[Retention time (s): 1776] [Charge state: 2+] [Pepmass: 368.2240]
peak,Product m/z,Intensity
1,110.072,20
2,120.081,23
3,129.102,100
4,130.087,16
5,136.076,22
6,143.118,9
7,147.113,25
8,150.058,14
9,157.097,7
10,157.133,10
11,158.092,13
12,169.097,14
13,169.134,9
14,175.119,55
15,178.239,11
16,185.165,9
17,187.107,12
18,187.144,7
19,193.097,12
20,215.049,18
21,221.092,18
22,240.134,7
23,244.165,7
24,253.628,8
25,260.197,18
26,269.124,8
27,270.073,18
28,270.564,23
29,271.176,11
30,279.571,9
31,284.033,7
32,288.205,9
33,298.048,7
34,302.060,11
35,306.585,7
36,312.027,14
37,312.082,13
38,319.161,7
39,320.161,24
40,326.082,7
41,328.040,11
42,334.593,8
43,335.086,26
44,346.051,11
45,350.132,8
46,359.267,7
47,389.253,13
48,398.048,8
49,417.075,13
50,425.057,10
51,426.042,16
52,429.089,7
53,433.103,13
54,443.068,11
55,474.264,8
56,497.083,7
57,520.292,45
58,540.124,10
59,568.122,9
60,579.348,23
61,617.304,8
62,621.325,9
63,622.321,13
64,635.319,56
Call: GVGYVLK 85%
Modified residues: none | Calculated monoisotopic mass: 734.4327 Da | Precursor error: +1.0 ppm | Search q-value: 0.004 | Measured neutral mass: 734.433 Da | Order not fixed by the main ion series: G1-V2, G3-Y4
Peak assignments: a(2) at 129.102 | y(1)-NH3 at 130.087 | imm(Y) at 136.076 | y(1) at 147.113 | b(2) at 157.097 | y(2) at 260.197 | internal VGY at 320.161 | y(3) at 359.267 | y(5) at 579.348

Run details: Organism: Moorella thermoacetica ATCC 39073. Sample details: strain: ATCC 39073. Protease for the digest: trypsin. Peptides were fragmented with HCD and the spectra were recorded on Orbitrap Fusion Lumos.